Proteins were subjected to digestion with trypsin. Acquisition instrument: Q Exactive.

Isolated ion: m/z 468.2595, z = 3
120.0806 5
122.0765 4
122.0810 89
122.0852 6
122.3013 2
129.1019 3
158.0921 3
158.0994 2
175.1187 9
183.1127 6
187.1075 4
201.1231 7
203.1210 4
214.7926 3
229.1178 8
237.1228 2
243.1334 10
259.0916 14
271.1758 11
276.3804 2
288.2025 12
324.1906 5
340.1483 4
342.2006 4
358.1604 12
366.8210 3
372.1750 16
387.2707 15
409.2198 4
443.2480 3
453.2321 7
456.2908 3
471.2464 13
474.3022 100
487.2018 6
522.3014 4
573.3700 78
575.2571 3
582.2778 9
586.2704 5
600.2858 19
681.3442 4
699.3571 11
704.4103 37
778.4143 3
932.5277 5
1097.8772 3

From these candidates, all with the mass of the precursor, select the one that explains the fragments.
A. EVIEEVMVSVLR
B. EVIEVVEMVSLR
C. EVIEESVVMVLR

A - EVIEEVMVSVLR. Match counts for b and y ions: 12 for A, 7 for B and 8 for C.

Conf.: firm, 99%
Fragment assignments:
y1+ 175.1187
y2+ 288.2025
y3+ 387.2707
y4+ 474.3022
y5+ 573.3700
y6+ 704.4103
y8+ 932.5277
b2+ 229.1178
b3+ 342.2006
b4+ 471.2464
b5+ 600.2858
b6+ 699.3571
y1-NH3+ 158.0921
y2-NH3+ 271.1758
y4-H2O+ 456.2908
b3-H2O+ 324.1906
b4-H2O+ 453.2321
b5-H2O+ 582.2778
b6-H2O+ 681.3442
a2+ 201.1231
a4+ 443.2480
int. VS 187.1075
int. IE 243.1334
int. EE 259.0916
int. EEV-H2O 340.1483
int. EEV 358.1604
int. IEE 372.1750